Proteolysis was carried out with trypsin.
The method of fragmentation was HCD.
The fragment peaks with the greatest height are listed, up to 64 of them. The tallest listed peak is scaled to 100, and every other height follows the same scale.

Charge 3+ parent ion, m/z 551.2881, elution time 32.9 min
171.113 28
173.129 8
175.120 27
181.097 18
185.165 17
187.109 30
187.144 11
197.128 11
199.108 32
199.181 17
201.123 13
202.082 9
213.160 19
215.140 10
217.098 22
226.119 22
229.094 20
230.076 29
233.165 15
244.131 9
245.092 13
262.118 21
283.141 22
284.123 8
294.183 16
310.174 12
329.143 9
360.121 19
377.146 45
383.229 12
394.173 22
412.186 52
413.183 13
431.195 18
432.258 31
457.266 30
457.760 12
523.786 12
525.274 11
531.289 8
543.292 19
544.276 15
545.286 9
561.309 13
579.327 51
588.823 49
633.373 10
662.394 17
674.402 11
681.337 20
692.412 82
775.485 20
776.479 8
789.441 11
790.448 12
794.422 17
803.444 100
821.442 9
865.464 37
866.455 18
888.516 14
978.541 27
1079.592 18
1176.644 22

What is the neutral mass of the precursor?
1650.842 Da, from (m/z − 1.00728) × 3.

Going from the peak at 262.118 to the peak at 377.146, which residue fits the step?
A difference of 115.028 is observed; it matches aspartate (D), residue mass 115.027.

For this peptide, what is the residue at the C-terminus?
The residue is lysine (K).

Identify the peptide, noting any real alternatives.
- FNDVPTIAIHSFYK (0.99)

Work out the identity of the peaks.
  245.092 b2-NH3
  262.118 b2
  310.174 y2
  360.121 b3-NH3
  377.146 b3
  383.229 internal-PTIA
  531.289 y9-H2O++
  544.276 y4
  545.286 p-H2O+++
  588.823 y10++
  633.373 internal-PTIAIH
  681.337 y5
  794.422 y6
  865.464 y7
  978.541 y8
  1079.592 y9
  1176.644 y10

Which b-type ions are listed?
b2 and b3.

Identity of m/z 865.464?
The peak at m/z 865.464 belongs to y7, i.e. the last 7 residues (AIHSFYK), charge 1+.

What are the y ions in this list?
y2, y4, y5, y6, y7, y8, y9 and y10.

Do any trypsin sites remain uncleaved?
Zero missed sites.